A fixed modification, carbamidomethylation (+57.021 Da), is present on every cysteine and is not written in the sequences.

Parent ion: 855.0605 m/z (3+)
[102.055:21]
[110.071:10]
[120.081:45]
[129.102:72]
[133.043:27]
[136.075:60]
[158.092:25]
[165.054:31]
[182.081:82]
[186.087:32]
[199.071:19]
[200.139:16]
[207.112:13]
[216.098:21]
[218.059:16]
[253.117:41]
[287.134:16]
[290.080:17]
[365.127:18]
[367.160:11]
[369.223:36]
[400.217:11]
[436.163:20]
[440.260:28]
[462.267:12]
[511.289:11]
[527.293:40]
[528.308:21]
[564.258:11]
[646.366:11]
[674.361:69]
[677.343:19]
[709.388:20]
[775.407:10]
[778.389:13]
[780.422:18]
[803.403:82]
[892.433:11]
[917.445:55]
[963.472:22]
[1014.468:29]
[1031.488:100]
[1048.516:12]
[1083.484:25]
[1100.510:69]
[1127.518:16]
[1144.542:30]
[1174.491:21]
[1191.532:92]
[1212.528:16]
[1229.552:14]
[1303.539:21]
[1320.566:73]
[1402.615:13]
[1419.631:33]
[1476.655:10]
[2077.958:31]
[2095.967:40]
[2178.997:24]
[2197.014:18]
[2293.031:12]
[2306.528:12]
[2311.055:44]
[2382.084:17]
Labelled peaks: y(1) +Y at 182.081 | y(2) +A at 253.117 | y(3) +N at 367.160 | y(6) +KLT at 709.388 | y(7) +A at 780.422 | y(10) +GCF at 1144.542 | b(3) +(ac)-AVR at 369.223 | b(4) +A at 440.260 | b(5) +S at 527.293 | b(6) +F at 674.361 | b(7) +E at 803.403 | b(8) +N at 917.445 | b(9) +N at 1031.488 | b(11) +CE at 1320.566 | b(12) +V at 1419.631 | b(13) +G at 1476.655 | b(18) at 2095.967 | b(19) +T at 2197.014 | b(20) +N at 2311.055 | b(21) +A at 2382.084 | y(10)-NH3 at 1127.518 | b(9)-NH3 at 1014.468 | b(10)-NH3 at 1174.491 | b(11)-NH3 at 1303.539 | b(12)-NH3 at 1402.615 | b(18)-H2O at 2077.958 | b(19)-H2O at 2178.997 | b(20)-H2O at 2293.031 | a(6) at 646.366 | a(7) at 775.407 | int NA-CO at 158.092 | int NA at 186.087 | int AK at 200.139 | int TN at 216.098 | int GC at 218.059 | int TNA at 287.134 | int CE at 290.080 | int GCF at 365.127 | int LTNA at 400.217 | int GCFA at 436.163 | E immonium at 102.055 | F immonium at 120.081 | C(cam) immonium at 133.043 | Y immonium at 136.075
Call: (ac)-AVRASFENNCEVGCFAKLTNAY 99%
Chemical formula: C110H167N31O36S2
Monoisotopic mass: 2562.1631 Da
Explained intensity: 73%
Cleavages seen: 16 of 21
Protein match: Eukaryotic translation initiation factor 6 (Eif6, O55135)
Location: 2-23
Measured neutral mass: 2562.160 Da
Order not shown by the fragments: A1-R3, C10-E11, C14-F15, K17-L18

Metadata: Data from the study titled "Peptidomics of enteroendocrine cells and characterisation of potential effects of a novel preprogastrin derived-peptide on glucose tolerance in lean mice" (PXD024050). Sample from Mus musculus. Keep in mind that nobody digested this sample with a protease before measuring it. The mass spectrometer was Q Exactive.